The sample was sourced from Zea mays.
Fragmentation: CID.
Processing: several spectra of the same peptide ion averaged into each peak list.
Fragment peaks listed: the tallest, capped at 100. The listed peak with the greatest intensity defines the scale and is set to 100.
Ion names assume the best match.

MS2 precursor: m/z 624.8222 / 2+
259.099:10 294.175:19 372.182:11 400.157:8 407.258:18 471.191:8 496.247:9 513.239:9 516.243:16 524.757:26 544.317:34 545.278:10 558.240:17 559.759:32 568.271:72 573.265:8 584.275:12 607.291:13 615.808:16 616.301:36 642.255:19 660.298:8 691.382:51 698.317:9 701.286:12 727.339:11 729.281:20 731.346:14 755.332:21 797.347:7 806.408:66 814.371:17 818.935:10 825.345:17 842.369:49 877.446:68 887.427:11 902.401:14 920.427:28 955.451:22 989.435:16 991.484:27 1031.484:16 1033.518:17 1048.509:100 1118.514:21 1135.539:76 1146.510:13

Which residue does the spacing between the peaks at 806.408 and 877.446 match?
gap=71.038; residue=alanine (A); residue mass=71.037

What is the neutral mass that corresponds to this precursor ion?
1247.630 Da, where the mass equals 2 times (m/z − 1.00728).

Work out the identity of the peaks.
y2 +FK 294.175
y3 +L 407.258
y4 +H 544.317
y5 +F 691.382
y6 +D 806.408
y7 +A 877.446
y8 +N 991.484
y8^2+ 496.247
y9 +G 1048.509
y9^2+ 524.757
y10 +S 1135.539
y10^2+ 568.271
b4 372.182
b6 +AD 558.240
b8 +FH 842.369
b9 +L 955.451
y9-NH3 1031.484
y9-NH3^2+ 516.243
y10-NH3 1118.514
y10-NH3^2+ 559.759
b8-NH3 825.345
a8 814.371
precursor-H2O^2+ 615.808
precursor-NH3^2+ 616.301
int. SGN 259.099
int. DFH 400.157
int. ADFH 471.191
int. DFHL 513.239
int. FHLF 545.278

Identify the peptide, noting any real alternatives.
LSGNADFHLFK - 0.99